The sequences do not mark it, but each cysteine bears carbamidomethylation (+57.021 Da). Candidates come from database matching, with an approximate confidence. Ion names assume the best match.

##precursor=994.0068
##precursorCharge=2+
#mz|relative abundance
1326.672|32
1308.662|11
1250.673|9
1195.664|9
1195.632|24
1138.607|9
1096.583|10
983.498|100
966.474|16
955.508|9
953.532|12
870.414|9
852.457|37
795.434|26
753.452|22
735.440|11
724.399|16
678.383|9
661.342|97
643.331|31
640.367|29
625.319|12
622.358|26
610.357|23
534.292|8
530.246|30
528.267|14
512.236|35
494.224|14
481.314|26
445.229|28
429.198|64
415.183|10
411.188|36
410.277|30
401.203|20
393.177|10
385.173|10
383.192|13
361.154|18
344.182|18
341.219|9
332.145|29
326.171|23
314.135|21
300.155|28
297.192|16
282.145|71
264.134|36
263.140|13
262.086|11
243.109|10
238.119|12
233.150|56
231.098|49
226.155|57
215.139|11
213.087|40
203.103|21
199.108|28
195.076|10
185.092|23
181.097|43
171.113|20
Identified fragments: 203.103 a2, 213.087 b2-18, 215.139 y2-18, 231.098 b2, 233.150 y2, 243.109 int NAG, 282.145 int PTT-18, 297.192 int PKA, 300.155 int PTT, 314.135 int TTE-18, 326.171 b3-18, 332.145 int TTE, 344.182 b3, 410.277 int LPKA, 429.198 int PTTE, 445.229 y4-18, 481.314 int PKAIA, 530.246 int PTTET, 534.292 b10^2+, 610.357 int PKAIAE, 622.358 b6-18, 640.367 b6, 643.331 y6-18, 661.342 y6, 735.440 b7-18, 753.452 b7, 953.532 b9, 1138.607 b11, 1195.632 b12, 1308.662 b13-18, 1326.672 b13
Suggested sequence: ETLPKAIAENAGMPTTETL
How sure: 99%
Mods: none; Elemental formula: C85H143N21O31S; Precursor error: +0.5 ppm; Explained intensity: 56%; Cleavages seen: 10 of 18; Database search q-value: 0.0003; Protein: T-complex protein 1 subunit theta (cct-8, Q9N358); Position in protein: 446-464; Protein's organism: Caenorhabditis elegans; Observed mass: 1985.999 Da

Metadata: The analysed material came from Caenorhabditis elegans. Conditions of this sample: strain: syp-4::ha(ie29); gfp::cosa-1(meIs8); genotype: HA-tagged SYP-4, GFP-tagged COSA-1; material: meiotic nuclei from germline; time: young adult (48 hours after L1); medium: peptone-enriched nematode growth medium with E. coli OP50; treatment: bait: anti-HA antibody (SYP-4::HA); extract: anti-HA immunoprecipitation, in-gel digestion. Peptides were produced with chymotrypsin as the protease.